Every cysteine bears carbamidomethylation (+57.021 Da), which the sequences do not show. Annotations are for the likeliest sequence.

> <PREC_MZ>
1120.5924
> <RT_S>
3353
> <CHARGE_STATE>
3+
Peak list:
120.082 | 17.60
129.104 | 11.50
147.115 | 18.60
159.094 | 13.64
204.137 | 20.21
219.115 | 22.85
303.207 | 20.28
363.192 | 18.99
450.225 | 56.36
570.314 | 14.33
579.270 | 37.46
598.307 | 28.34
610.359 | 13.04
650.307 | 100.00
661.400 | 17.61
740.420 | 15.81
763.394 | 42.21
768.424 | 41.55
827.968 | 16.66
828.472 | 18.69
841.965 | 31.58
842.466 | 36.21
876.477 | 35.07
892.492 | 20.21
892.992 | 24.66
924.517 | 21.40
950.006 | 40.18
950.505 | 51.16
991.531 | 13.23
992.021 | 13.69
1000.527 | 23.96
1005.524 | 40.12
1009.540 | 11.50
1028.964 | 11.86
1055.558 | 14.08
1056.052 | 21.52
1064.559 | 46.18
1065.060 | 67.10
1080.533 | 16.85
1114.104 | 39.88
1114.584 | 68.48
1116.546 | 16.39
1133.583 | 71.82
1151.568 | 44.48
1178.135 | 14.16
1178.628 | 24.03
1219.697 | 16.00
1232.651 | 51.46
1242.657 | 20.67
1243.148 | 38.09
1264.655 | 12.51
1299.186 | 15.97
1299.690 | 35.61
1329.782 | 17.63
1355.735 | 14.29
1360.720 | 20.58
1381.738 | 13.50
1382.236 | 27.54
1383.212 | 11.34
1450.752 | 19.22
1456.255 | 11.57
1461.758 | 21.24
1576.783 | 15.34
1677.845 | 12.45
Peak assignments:
y1 147.115
y3 363.192
y4 450.225
y5 579.270
y6 650.307
y7 763.394
y8 876.477
y9 1005.524
y10 1133.583
y11 1232.651
y12 1360.720
y13 1461.758
y14 1576.783
y15 1677.845
y26 2+ 1381.738
b2 219.115
b5 598.307
b8 924.517
b11 2+ 610.359
b15 2+ 768.424
b16 2+ 841.965
b17 2+ 892.492
b18 2+ 950.006
b19 2+ 1000.527
b20 2+ 1064.559
b21 2+ 1114.104
b23 2+ 1242.657
b24 2+ 1299.186
b25 2+ 1355.735
y1-H2O 129.104
y10-NH3 1116.546
b19-H2O 2+ 991.531
b19-NH3 2+ 992.021
b20-H2O 2+ 1055.558
b20-NH3 2+ 1056.052
b26-H2O 2+ 1382.236
a5 570.314
precursor-H2O 3+ 1114.584
F immonium 120.082
b16 2+ isotope 842.466
b17 2+ isotope 892.992
b18 2+ isotope 950.505
b20 2+ isotope 1065.060
b23 2+ isotope 1243.148
b24 2+ isotope 1299.690
Proposed sequence: FAIEHGIRPVVGTTGFTDTQVQELIAESSEK
Chance of being right: 0.99
Modified residues: none
Intensity explained: 81%
Cleavages seen: 19 of 30
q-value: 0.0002
Species: Carnobacterium maltaromaticum
Order taken from the database: F1-A2, I3-H5, G6-R8, P9-V11, G12-G15, S29-E30

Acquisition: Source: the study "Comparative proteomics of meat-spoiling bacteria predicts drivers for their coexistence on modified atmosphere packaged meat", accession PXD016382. Sample conditions: material: bacterial cells; medium: meat simulation medium; time: exponential growth phase. Digestion of the proteins employed trypsin. Instrument and fragmentation method: Q Exactive HF-X, HCD.